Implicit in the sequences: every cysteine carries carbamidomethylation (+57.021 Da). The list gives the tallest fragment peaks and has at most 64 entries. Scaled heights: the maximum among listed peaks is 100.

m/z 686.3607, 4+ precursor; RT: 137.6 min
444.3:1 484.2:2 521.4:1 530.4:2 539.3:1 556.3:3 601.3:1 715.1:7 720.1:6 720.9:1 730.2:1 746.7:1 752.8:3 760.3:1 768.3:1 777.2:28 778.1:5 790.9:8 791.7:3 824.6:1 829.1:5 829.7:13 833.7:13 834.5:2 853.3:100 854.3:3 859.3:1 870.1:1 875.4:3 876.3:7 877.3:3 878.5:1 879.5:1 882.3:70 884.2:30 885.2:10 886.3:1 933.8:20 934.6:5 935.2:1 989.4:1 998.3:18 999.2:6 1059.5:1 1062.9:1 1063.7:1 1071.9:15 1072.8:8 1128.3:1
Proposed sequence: VSADDLFEVTLNATIHEVTQDLRR
Confidence: 0.99
Runners-up: none close
Mods: none
Chemical formula: C118H192N34O41
Calculated monoisotopic mass: 2741.3984 Da
Precursor error: +5.6 ppm
Backbone bonds with an ion: 9 of 23
From protein: Transcriptional regulator (B9G79_06785, A0A1Z3N770)
Species: Bdellovibrio bacteriovorus
Peak assignments:
* 720.1 = y12++
* 777.2 = y13++
* 790.9 = y20+++
* 833.7 = y14++
* 853.3 = y22+++
* 884.2 = y15++
* 933.8 = y16++
* 998.3 = y17++
* 1071.9 = y18++

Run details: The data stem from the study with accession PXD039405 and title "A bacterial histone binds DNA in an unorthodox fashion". Sample details: organism: Bdellovibrio bacteriovorus; material: cells; extract: sucrose gradient top fraction (soluble cytosolic proteins); method: LTQ Orbitrap Velos, CID, 120 min stepped gradient. Proteins were subjected to digestion with trypsin. Fragment ions were generated by CID. Low-resolution MS/MS; allow 0.5 m/z on fragment masses.